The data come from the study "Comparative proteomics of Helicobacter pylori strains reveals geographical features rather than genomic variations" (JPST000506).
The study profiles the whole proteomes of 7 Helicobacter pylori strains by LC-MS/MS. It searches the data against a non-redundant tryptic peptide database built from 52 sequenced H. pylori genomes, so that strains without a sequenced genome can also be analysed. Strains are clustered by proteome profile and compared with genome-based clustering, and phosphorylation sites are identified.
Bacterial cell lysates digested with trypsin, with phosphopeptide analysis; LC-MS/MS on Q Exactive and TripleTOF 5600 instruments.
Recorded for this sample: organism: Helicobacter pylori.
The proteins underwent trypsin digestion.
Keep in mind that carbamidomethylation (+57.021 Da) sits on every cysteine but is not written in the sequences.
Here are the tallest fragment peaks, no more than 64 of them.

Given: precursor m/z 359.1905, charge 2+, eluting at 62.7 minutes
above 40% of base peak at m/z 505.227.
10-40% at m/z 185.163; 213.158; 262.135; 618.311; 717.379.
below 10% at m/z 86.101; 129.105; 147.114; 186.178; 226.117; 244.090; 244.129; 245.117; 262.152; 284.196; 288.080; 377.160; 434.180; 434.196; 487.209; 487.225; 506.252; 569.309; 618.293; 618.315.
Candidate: VIAGDDK
How sure: very high
Precursor error: -5.6 ppm
Share of listed intensity explained: 89%
Bond coverage: 6 of 6
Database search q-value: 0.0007
Protein: Large ribosomal subunit protein uL24 (rplX, P56049)
Protein positions: 13-19
Protein's organism: Helicobacter pylori
Measured neutral mass: 716.366 Da
Order taken from the database: none
Labelled peaks: 147.114 y1, 262.135 y2, 377.160 y3, 434.180 y4, 505.227 y5, 618.311 y6, 213.158 b2, 284.196 b3, 244.129 y2-H2O, 245.117 y2-NH3, 487.209 y5-H2O, 185.163 a2, 717.379 precursor, 244.090 int AGD, 288.080 int GDD